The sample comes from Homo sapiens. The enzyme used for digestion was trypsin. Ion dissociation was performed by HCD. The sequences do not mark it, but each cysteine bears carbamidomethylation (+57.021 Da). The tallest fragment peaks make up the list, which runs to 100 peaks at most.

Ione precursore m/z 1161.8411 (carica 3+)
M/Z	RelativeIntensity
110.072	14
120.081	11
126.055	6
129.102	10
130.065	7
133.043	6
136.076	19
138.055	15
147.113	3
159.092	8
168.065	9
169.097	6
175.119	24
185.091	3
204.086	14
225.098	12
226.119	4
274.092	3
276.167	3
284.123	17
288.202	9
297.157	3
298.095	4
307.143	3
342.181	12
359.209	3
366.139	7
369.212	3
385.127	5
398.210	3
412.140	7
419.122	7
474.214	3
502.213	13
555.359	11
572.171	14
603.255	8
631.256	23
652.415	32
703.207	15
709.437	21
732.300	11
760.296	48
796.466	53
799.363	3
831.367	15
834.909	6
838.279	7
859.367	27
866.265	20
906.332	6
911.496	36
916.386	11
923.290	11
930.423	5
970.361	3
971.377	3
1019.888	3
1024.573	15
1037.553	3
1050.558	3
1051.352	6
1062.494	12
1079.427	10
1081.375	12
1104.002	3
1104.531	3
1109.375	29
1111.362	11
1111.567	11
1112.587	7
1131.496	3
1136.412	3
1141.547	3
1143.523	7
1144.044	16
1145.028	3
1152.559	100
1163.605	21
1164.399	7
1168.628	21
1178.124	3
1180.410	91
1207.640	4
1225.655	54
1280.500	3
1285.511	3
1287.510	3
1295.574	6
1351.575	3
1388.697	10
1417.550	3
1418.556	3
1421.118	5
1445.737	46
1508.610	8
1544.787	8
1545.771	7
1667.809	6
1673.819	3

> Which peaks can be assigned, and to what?
175.119 → y1
288.202 → y2
555.359 → y5
652.415 → y6
709.437 → y7
796.466 → y8
911.496 → y9
1024.573 → y10
1168.628 → y12
1225.655 → y13
1388.697 → y14
1445.737 → y15
1544.787 → y16
1152.559 → y22++
412.140 → b3
572.171 → b4
703.207 → b5
866.265 → b6
923.290 → b7
1109.375 → b8
1180.410 → b9
970.361 → b15++
1019.888 → b16++
1207.640 → y13-H2O
1144.044 → y22-NH3++
838.279 → a6
1081.375 → a8
169.097 → int AP
298.095 → int CH
342.181 → int PPF
419.122 → int CEE
502.213 → int PPFC
631.256 → int PPFCE
760.296 → int PPFCEE
110.072 → H immonium
120.081 → F immonium
133.043 → C(cam) immonium
136.076 → Y immonium
159.092 → W immonium

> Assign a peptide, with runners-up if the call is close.
NCHCMYGWAPPFCEEVGYGGSIDSGPPGLLR, 99%

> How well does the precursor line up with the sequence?
Calc. m/z 1161.8386, error +2.1 ppm.

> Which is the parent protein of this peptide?
Disintegrin and metalloproteinase domain-containing protein 30 (ADAM30, Q9UKF2), residues 649 to 679.

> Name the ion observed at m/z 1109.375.
What appears at m/z 1109.375 is b8, namely the first 8 residues (NCHCMYGW), charge 1+.